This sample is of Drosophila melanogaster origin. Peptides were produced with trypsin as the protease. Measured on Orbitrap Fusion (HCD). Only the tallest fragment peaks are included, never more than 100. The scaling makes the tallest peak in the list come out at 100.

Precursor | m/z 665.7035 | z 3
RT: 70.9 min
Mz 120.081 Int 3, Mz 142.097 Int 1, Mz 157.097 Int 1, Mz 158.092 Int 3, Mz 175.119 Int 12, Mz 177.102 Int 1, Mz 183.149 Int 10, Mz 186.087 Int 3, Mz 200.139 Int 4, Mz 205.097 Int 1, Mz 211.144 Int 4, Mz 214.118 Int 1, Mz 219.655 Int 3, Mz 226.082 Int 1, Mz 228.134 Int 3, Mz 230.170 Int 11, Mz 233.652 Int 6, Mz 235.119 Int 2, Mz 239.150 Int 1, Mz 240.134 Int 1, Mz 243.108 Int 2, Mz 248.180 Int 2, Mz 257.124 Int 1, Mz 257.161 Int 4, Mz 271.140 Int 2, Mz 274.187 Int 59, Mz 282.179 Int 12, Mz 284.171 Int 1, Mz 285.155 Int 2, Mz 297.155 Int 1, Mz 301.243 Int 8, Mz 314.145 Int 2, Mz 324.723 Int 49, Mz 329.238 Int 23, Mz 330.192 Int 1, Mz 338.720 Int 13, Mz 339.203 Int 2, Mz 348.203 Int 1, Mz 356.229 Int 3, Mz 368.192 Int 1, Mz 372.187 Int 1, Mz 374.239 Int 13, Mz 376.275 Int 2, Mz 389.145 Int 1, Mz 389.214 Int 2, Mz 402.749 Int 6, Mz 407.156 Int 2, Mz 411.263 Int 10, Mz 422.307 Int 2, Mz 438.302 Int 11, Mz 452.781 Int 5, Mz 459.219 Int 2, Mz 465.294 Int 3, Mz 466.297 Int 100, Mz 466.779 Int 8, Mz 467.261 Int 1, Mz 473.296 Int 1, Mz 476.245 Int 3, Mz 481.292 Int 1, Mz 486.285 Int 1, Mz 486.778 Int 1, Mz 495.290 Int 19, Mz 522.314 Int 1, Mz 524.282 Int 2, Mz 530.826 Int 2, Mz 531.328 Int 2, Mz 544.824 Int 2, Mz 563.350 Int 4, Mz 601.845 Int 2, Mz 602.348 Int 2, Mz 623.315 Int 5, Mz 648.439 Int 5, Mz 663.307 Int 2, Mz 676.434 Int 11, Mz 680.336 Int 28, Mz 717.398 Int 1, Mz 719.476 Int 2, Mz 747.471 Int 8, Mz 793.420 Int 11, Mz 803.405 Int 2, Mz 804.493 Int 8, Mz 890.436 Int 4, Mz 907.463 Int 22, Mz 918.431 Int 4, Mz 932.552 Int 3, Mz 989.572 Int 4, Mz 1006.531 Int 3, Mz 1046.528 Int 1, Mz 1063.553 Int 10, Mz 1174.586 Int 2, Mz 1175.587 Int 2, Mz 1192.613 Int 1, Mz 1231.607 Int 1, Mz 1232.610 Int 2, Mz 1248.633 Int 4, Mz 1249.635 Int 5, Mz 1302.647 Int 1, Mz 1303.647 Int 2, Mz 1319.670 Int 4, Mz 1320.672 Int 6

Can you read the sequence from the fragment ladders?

The precursor appears at m/z 665.7035 with charge 3+; its neutral mass is 1994.089 Da.

Series: y; read from: C-terminus; start: water plus a proton (19.018):
y1 175.119: +156.101 = R
y2 274.187: +99.068 = V
y3 389.214: +115.027 = D
y4 476.245: +87.031 = S
y5 623.315: +147.070 = F
y6 680.336: +57.021 = G
y7 793.420: +113.084 = L/I
y8 907.463: +114.043 = N
y9 1006.531: +99.068 = V
y10 1063.553: +57.022 = G
y12 1248.633: +185.080 = possibly A + N, or G + Q
y13 1319.670: +71.037 = A
Whole peptide (MH+) minus the last y ion: 675.43 = a gap, not read here

b series, read from the N-terminus, starting from a proton (1.007):
b1 329.238: +328.231 = V with the terminal +229.16
b2 466.297: +137.059 = H
b3 563.350: +97.053 = P
b4 676.434: +113.084 = L/I
b5 747.471: +71.037 = A
b6 804.493: +57.022 = G
b7 932.552: +128.059 = Q
b8 989.572: +57.020 = G

The peptide comes out as (+229.16)-VHPLAGQGVNLGFSDVR, calculated mass 1994.090 Da. Telling L from I takes more than these masses.

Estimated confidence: secure, 99%
What each peak is: 120.08 -> imm. F, 157.10 -> internal GV, 158.09 -> y1-NH3, 175.12 -> y1, 177.10 -> internal GF-CO, 183.15 -> internal PL-CO, 186.09 -> internal GQ, 200.14 -> internal NL-CO, 205.10 -> internal GF, 211.14 -> internal PL, 214.12 -> internal VN, 228.13 -> internal NL, 230.17 -> whole tag, 233.65 -> b2^2+, 235.12 -> internal HP, 243.11 -> internal GQG, 257.12 -> internal AGQ, 257.16 -> y2-NH3, 271.14 -> internal GVN, 274.19 -> y2, 282.18 -> b3^2+, 285.16 -> internal QGV, 301.24 -> a1, 314.15 -> internal AGQG, 329.24 -> b1, 338.72 -> b4^2+, 339.20 -> internal PLAG, 348.20 -> internal HPL, 372.19 -> y3-NH3, 374.24 -> b5^2+, 389.21 -> y3, 402.75 -> b6^2+, 407.16 -> internal GFSD, 438.30 -> a2, 459.22 -> y4-NH3, 466.30 -> b2, 466.78 -> b7^2+, 467.26 -> internal PLAGQ, 476.25 -> y4, 486.29 -> b8-H2O^2+, 486.78 -> b8-NH3^2+, 495.29 -> b8^2+, 524.28 -> internal PLAGQG, 544.82 -> b9^2+, 563.35 -> b3, 601.85 -> b10^2+, 602.35 -> b10^2+ isotope, 623.32 -> y5, 648.44 -> a4, 663.31 -> y6-NH3, 676.43 -> b4, 680.34 -> y6, 719.48 -> a5, 747.47 -> b5, 793.42 -> y7, 804.49 -> b6, 890.44 -> y8-NH3, 907.46 -> y8, 932.55 -> b7, 989.57 -> b8, 1006.53 -> y9, 1046.53 -> y10-NH3, 1063.55 -> y10, 1174.59 -> y11-NH3, 1175.59 -> y11-NH3 isotope, 1231.61 -> y12-NH3, 1232.61 -> y12-NH3 isotope, 1248.63 -> y12, 1249.64 -> y12 isotope, 1302.65 -> y13-NH3, 1303.65 -> y13-NH3 isotope, 1319.67 -> y13, 1320.67 -> y13 isotope